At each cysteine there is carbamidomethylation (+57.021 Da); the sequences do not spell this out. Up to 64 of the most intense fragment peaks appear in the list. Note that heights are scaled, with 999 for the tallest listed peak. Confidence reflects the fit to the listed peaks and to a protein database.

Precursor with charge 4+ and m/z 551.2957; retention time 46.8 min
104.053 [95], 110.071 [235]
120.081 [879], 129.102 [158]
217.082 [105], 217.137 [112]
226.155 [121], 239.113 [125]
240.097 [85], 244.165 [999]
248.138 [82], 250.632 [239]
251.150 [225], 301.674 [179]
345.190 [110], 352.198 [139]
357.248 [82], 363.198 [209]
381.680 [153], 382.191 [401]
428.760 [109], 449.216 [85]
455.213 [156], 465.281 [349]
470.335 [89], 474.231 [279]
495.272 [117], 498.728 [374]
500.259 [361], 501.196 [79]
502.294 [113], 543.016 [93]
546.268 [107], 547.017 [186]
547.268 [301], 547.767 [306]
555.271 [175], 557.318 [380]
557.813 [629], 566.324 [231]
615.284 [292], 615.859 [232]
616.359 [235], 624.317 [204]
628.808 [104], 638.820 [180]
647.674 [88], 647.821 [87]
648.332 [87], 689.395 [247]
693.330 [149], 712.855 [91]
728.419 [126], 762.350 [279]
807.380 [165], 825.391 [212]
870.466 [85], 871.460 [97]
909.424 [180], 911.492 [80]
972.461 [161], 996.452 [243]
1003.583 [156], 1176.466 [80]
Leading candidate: MIHLESNFVQFKEELLPK
How sure: confident, 99%
Alternative assignments: none found
Modifications: none | Molecular formula: C102H160N24O28S | Bond coverage: 12 of 17 | Protein's organism: Homo sapiens | Precursor neutral mass: 2201.154 Da
Annotation: 104.053 (M immonium), 110.071 (H immonium), 120.081 (F immonium), 129.102 (y1-H2O), 217.082 (int. ES), 217.137 (a2), 226.155 (y2-H2O), 244.165 (y2), 248.138 (b4²⁺), 251.150 (int. IH), 357.248 (y3), 382.191 (b3), 428.760 (y7²⁺), 470.335 (y4), 495.272 (b4), 502.294 (y8²⁺), 557.318 (y9-H2O²⁺), 557.813 (y9-NH3²⁺), 566.324 (y9²⁺), 615.859 (y10²⁺), 616.359 (y10²⁺ iso1), 624.317 (b5), 689.395 (y11²⁺), 728.419 (y6), 807.380 (b7-H2O), 825.391 (b7), 972.461 (b8), 1003.583 (y8)

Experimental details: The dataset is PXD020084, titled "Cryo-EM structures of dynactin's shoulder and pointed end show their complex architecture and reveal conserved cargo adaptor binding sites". Material from Homo sapiens was analysed. Sample conditions: run type: fraction series; material: purified dynactin complex from brain; treatment: BS3 crosslinking; dose: 1.5 mM BS3; time: 2 hours crosslinking at 4 °C; extract: peptide size exclusion crosslink enrichment; fraction: SEC fraction 10. Protein digestion was performed with trypsin. Acquired on Orbitrap Fusion Lumos.